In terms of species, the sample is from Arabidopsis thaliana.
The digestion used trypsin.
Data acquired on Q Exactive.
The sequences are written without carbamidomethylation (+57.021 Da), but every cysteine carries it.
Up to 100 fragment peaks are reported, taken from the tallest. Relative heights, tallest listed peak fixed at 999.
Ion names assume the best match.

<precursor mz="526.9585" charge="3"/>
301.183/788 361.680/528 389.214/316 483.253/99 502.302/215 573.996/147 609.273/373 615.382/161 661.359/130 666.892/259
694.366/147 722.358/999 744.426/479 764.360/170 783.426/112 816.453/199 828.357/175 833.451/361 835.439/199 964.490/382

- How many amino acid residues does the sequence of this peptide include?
  Residue count: 13.

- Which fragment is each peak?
  389.214 y3+; 502.302 y4+; 615.382 y5+; 744.426 y6+; 609.273 b5+; 722.358 b6+; 361.680 b6++; 835.439 b7+; 964.490 b8+; 694.366 a6+

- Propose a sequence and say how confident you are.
  #1 GHREELIELINQK	firm, 99%

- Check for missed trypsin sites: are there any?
  The enzyme failed to cut after R3, giving a count of 1.

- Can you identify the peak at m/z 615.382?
  What appears at m/z 615.382 is y5+, namely the last 5 residues (LINQK), charge 1+.

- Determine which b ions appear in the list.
  b5, b6, b7 and b8.